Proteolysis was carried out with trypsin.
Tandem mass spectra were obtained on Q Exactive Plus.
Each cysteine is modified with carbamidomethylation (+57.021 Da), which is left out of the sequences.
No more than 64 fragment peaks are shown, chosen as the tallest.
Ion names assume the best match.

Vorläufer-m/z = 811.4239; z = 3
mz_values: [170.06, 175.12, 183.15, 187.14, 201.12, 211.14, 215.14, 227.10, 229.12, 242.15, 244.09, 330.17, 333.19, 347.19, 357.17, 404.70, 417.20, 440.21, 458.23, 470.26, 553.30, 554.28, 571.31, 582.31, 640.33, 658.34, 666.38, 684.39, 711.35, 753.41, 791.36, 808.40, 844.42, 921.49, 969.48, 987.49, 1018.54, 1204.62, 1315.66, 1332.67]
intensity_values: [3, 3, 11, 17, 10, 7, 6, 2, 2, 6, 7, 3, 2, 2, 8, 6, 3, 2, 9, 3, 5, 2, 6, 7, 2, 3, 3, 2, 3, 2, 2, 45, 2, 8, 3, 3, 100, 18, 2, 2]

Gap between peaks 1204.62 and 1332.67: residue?
Here the gap is 128.05, a match for glutamine (Q) with its residue mass of 128.06.

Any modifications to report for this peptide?
Negative.

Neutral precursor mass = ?
2431.250 Da; that is (m/z − 1.00728) times 3.

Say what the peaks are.
y1 +R 175.12
y4 +MYL 582.31
y5 +E 711.35
y6 +P 808.40
y6^2+ 404.70
y7 +L 921.49
y8 +P 1018.54
y9 +W 1204.62
y10 +Q 1332.67
b2 +TI 215.14
b3 +D 330.17
b4 +Q 458.23
b5 +I 571.31
b6 +L 684.39
b9 +SSE 987.49
y6-NH3 791.36
y10-NH3 1315.66
y10-NH3^2+ 658.34
b4-H2O 440.21
b5-H2O 553.30
b5-NH3 554.28
b6-H2O 666.38
b7-H2O 753.41
b9-H2O 969.48
a2 187.14
int(PL-CO) 183.15
int(LS) 201.12
int(PL) 211.14
int(PE) 227.10
int(ID) 229.12
int(QI) 242.15
int(DQ) 244.09
int(IDQ) 357.17
int(LSSE) 417.20
int(IDQI) 470.26

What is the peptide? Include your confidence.
TIDQILSSELQWPLPEMYLR
Chance of being right: 99%

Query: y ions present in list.
y1, y4, y5, y6, y7, y8, y9 and y10.

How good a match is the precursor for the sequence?
The m/z calculates to 811.4225, so the error is +1.7 ppm.